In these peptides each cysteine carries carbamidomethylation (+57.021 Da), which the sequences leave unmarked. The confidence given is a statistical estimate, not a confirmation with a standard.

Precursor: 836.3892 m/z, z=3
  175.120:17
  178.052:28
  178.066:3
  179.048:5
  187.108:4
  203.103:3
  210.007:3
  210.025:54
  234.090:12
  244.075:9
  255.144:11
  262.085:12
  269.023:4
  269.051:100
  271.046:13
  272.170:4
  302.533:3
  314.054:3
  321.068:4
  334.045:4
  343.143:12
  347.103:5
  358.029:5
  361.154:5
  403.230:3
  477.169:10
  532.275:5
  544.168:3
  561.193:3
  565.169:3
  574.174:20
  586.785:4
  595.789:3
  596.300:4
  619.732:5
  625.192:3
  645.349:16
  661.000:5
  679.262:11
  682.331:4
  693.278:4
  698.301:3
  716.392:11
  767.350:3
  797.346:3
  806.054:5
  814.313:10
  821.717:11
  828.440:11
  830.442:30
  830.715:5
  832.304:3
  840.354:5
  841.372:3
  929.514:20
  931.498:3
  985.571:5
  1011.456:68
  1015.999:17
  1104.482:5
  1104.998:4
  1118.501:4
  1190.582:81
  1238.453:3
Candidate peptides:
- CCRPVTCQTTVCRPVTCVPR	75%
Matched peaks: 175.120 is y1+ | 255.144 is y2-NH3+ | 272.170 is y2+ | 321.068 is b2+ | 477.169 is b3+ | 828.440 is y7+ | 830.715 is prec-NH3+++ | 840.354 is b13++ | 1015.999 is y17++ | 1118.501 is b18++

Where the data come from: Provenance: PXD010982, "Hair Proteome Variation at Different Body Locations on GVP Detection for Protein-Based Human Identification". This one is from Homo sapiens. The study examines how the hair proteome varies between body locations (head, arm, pubic) and whether this affects detection of genetically variant peptides used for protein-based human identification. Single one-inch hairs from three individuals, four replicate hairs per body location, were analysed by bottom-up proteomics, including one replicate set prepared by protein/DNA co-extraction. The sample: material: hair. Protease: trypsin. Acquisition details: instrument Q Exactive, fragmentation HCD.